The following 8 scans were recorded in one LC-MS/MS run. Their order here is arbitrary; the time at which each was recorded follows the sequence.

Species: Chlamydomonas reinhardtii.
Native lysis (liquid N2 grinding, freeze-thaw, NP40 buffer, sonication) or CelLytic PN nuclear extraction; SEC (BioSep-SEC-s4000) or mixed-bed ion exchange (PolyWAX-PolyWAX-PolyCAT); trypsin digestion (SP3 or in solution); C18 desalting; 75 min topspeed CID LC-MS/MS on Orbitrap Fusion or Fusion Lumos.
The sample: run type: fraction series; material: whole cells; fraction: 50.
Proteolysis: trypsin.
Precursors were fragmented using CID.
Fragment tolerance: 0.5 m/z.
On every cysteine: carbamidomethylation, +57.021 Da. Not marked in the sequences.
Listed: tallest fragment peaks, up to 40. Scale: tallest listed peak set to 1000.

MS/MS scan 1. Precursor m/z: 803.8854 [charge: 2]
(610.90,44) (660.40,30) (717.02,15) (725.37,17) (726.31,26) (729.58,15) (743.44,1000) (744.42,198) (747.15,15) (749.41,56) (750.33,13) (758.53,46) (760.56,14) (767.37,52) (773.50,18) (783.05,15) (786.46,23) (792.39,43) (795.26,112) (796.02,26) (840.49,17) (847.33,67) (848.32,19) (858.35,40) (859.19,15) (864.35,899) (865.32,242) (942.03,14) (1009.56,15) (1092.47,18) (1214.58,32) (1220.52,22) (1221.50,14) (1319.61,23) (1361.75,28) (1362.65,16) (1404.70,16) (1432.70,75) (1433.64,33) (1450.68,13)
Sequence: PMFGCRDPMQVLR 0.99
Peak assignments: [(610.90, "b(10)²⁺"), (660.40, "b(11)²⁺"), (743.44, "y(6)"), (744.42, "y(6) 13C"), (749.41, "b(6)"), (750.33, "b(6) 13C"), (847.33, "b(7)-NH3"), (848.32, "b(7)-NH3 13C"), (858.35, "y(7)"), (859.19, "y(7) 13C"), (864.35, "b(7)"), (865.32, "b(7) 13C"), (1092.47, "b(9)"), (1214.58, "y(10)-NH3"), (1220.52, "b(10)"), (1221.50, "b(10) 13C"), (1319.61, "b(11)"), (1361.75, "y(11)-NH3"), (1362.65, "y(11)-NH3 13C"), (1432.70, "b(12)"), (1433.64, "b(12) 13C")]
RT: 49.0 min

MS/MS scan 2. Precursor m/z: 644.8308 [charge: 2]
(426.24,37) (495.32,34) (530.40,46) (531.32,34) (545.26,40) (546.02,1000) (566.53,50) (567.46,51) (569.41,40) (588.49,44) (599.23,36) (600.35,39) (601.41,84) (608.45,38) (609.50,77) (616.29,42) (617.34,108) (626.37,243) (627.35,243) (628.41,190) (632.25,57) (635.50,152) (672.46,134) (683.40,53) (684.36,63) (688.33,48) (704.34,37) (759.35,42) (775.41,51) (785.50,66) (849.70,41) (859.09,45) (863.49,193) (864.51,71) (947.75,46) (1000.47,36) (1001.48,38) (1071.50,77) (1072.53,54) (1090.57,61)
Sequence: DAADMIAAQIAAK 0.99
Peak assignments: [(530.40, "y(5)"), (599.23, "b(6)-H2O"), (601.41, "y(6)"), (617.34, "b(6)"), (672.46, "y(7)"), (688.33, "b(7)"), (759.35, "b(8)"), (785.50, "y(8)"), (1000.47, "b(10)"), (1071.50, "b(11)"), (1072.53, "b(11) 13C")]
RT: 50.3 min

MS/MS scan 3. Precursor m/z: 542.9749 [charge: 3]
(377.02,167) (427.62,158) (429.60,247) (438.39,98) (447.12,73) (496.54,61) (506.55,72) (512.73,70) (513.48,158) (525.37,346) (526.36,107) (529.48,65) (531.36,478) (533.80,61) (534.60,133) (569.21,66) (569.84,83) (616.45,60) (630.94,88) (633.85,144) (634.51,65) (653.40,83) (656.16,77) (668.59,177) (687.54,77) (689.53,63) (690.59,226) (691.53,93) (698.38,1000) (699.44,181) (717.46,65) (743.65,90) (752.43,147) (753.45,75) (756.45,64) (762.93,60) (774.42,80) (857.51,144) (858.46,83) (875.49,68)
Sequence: TKYPYVTGTSVLAVK 0.99
Peak assignments: [(377.02, "b(6)²⁺"), (427.62, "b(7)²⁺"), (438.39, "y(9)²⁺"), (506.55, "b(9)²⁺"), (529.48, "y(5)"), (616.45, "y(6)"), (653.40, "b(5)"), (656.16, "b(12)²⁺"), (690.59, "y(13)-H2O²⁺"), (717.46, "y(7)"), (752.43, "b(6)"), (753.45, "b(6) 13C"), (756.45, "y(8)-H2O"), (774.42, "y(8)"), (875.49, "y(9)")]
RT: 38.6 min

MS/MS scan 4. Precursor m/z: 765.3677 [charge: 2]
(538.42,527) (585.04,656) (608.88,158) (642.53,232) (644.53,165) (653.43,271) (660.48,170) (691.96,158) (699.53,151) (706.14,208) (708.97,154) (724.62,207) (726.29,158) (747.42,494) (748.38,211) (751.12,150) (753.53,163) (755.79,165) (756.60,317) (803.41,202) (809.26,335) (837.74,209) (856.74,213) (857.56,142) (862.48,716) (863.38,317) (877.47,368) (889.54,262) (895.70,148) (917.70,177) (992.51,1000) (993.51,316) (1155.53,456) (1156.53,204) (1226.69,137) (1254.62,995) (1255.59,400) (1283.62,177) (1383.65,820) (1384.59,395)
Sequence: FVDLMRDDYVEK 0.99
Peak assignments: [(538.42, "y(4)"), (585.04, "y(9)²⁺"), (642.53, "y(10)²⁺"), (653.43, "y(5)"), (691.96, "y(11)²⁺"), (756.60, "prec-H2O²⁺"), (877.47, "b(7)"), (992.51, "b(8)"), (993.51, "b(8) 13C"), (1155.53, "b(9)"), (1156.53, "b(9) 13C"), (1254.62, "b(10)"), (1255.59, "b(10) 13C"), (1283.62, "y(10)"), (1383.65, "b(11)"), (1384.59, "b(11) 13C")]
RT: 54.0 min

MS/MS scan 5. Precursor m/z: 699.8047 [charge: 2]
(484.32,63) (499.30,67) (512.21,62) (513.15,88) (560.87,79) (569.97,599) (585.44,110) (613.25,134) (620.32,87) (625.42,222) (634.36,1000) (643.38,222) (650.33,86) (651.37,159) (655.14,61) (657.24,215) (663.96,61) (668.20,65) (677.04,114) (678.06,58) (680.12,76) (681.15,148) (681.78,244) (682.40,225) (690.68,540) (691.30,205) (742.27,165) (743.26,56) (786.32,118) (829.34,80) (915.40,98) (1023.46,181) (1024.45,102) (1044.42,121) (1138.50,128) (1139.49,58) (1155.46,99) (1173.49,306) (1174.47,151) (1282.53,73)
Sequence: PKEEEESGHDEL 0.99
Peak assignments: [(484.32, "b(4)"), (512.21, "b(9)²⁺"), (513.15, "y(4)"), (569.97, "b(10)²⁺"), (613.25, "b(5)"), (634.36, "b(11)²⁺"), (651.37, "y(11)²⁺"), (657.24, "y(6)"), (690.68, "prec-H2O²⁺"), (742.27, "b(6)"), (743.26, "b(6) 13C"), (786.32, "y(7)"), (829.34, "b(7)"), (915.40, "y(8)"), (1023.46, "b(9)"), (1024.45, "b(9) 13C"), (1044.42, "y(9)"), (1138.50, "b(10)"), (1139.49, "b(10) 13C"), (1155.46, "y(10)-H2O"), (1173.49, "y(10)"), (1174.47, "y(10) 13C")]
RT: 19.2 min

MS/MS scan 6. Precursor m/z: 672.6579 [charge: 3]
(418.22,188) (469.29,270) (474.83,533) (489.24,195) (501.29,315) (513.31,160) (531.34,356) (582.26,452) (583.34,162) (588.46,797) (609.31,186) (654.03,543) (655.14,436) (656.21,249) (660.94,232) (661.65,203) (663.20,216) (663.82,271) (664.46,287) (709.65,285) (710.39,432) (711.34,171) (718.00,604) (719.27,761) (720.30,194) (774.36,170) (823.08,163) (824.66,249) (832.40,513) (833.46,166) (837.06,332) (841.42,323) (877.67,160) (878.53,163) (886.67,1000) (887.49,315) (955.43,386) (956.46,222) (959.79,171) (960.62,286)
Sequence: PFVTHHNDLNMQLYMR 0.99
Peak assignments: [(469.29, "y(3)"), (474.83, "b(8)²⁺"), (531.34, "b(9)²⁺"), (582.26, "y(4) or b(5)"), (588.46, "b(10)²⁺"), (654.03, "b(11)²⁺"), (710.39, "y(5)"), (711.34, "y(5) 13C"), (718.00, "y(11)²⁺ or b(12)²⁺"), (719.27, "b(6)"), (720.30, "b(6) 13C"), (774.36, "b(13)²⁺"), (837.06, "y(13)²⁺"), (841.42, "y(6)"), (886.67, "y(14)²⁺"), (955.43, "y(7)"), (956.46, "y(7) 13C")]
RT: 39.3 min

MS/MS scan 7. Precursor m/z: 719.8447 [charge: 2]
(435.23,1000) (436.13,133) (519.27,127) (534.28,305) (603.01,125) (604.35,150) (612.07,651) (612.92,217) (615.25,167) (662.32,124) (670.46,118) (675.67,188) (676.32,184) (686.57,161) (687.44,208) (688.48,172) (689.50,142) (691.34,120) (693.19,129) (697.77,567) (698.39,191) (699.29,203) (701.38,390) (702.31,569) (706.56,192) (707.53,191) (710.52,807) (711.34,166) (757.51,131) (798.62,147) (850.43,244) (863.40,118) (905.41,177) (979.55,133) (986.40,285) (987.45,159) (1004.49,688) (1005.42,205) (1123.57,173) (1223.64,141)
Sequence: SEVGSESTQVPYR 0.99
Peak assignments: [(435.23, "y(3)"), (436.13, "y(3) 13C"), (534.28, "y(4)"), (612.07, "y(11)²⁺"), (662.32, "y(5)"), (676.32, "b(7)"), (710.52, "prec-H2O²⁺"), (850.43, "y(7)"), (905.41, "b(9)"), (979.55, "y(8)"), (986.40, "b(10)-H2O"), (1004.49, "b(10)"), (1005.42, "b(10) 13C"), (1123.57, "y(10)")]
RT: 25.8 min

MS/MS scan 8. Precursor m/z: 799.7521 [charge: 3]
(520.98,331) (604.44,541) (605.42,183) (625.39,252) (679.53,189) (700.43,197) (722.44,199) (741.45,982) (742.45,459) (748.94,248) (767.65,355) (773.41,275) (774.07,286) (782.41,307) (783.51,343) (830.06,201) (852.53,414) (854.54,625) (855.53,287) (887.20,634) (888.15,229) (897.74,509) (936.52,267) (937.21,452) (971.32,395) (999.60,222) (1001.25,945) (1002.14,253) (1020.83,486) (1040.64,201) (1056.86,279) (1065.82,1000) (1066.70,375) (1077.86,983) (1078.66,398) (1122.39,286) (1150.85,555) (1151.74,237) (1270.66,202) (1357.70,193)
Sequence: PGIEEVNIFKDDSVIHFVNPK 0.99
Peak assignments: [(520.98, "y(9)²⁺"), (604.44, "y(5)"), (605.42, "y(5) 13C"), (625.39, "b(6)"), (679.53, "b(12)²⁺"), (722.44, "b(7)-NH3"), (741.45, "y(6)"), (742.45, "y(6) 13C"), (767.65, "y(20)³⁺"), (773.41, "y(13)²⁺"), (830.06, "y(14)²⁺"), (852.53, "b(8)"), (854.54, "y(7)"), (855.53, "y(7) 13C"), (887.20, "y(15)²⁺"), (897.74, "b(16)²⁺"), (936.52, "y(16)²⁺ or y(8)-NH3"), (971.32, "b(17)²⁺"), (999.60, "b(9)"), (1001.25, "y(17)²⁺"), (1020.83, "b(18)²⁺"), (1040.64, "y(9)"), (1056.86, "y(18)-H2O²⁺"), (1065.82, "y(18)²⁺"), (1077.86, "b(19)²⁺"), (1122.39, "y(19)²⁺"), (1150.85, "y(20)²⁺"), (1270.66, "y(11)"), (1357.70, "b(12)")]
RT: 55.3 min